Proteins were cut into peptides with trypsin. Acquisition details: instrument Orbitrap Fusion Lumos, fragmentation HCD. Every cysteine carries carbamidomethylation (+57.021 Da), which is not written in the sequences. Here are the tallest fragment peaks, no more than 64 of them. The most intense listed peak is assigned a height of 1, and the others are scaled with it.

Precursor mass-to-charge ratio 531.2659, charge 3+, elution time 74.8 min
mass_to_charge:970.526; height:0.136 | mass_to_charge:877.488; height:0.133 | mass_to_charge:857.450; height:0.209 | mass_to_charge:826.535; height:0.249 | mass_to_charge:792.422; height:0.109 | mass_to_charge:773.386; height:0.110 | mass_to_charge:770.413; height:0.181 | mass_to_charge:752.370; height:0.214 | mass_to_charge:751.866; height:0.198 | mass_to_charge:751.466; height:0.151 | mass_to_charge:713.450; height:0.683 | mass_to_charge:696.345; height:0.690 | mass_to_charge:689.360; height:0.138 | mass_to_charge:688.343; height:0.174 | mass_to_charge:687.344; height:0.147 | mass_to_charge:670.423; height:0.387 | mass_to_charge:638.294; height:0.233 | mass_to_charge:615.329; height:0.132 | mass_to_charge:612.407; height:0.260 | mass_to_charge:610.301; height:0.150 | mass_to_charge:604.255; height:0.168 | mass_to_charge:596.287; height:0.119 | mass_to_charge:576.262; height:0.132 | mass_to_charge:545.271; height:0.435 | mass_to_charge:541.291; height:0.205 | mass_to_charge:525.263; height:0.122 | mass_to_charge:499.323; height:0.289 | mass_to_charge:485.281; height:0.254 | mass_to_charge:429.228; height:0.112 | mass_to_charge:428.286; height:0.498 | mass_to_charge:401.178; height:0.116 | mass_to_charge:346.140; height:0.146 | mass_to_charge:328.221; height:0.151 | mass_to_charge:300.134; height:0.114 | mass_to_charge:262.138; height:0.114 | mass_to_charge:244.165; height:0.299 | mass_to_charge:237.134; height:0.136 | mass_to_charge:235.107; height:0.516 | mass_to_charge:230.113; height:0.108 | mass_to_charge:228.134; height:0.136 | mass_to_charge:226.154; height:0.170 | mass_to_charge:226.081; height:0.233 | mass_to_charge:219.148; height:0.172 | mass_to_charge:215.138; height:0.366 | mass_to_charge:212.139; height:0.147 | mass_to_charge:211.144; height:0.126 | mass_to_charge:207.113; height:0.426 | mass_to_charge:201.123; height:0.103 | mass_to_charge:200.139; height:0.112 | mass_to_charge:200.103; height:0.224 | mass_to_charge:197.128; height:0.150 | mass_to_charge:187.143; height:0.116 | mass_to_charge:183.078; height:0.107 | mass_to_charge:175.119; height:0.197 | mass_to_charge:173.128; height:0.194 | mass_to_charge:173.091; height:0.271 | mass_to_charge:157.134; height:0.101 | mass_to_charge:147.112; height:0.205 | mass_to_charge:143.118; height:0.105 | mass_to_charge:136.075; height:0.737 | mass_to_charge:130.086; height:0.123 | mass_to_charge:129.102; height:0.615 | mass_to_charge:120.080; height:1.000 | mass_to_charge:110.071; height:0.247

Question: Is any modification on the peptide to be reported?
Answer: No.

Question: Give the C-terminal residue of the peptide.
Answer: The residue is lysine (K).

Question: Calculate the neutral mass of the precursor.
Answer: 1590.776 Da, which is the difference m/z − 1.00728 multiplied by 3.

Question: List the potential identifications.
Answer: QSFMQLSPKPWDK - strong

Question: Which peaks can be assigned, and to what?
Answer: 147.112 y1 +K | 262.138 y2 +D | 545.271 y4 +PW | 770.413 y6 +PK | 857.450 y7 +S | 429.228 y7++ | 970.526 y8 +L | 129.102 y1-H2O | 130.086 y1-NH3 | 541.291 y9-NH3++ | 346.140 b3-NH3 | 604.255 b5-H2O | 525.263 parent-H2O+++ | 120.080 imm. F

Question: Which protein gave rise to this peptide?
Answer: Polyadenylate-binding protein-interacting protein 7 (CID7, O64843), residues 166 to 178; it is shared, with other genes numbering 4.

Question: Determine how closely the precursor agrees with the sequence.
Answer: The calculated m/z equals 531.2694; accordingly, the error equals -6.6 ppm.

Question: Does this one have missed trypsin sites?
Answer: No missed cleavages.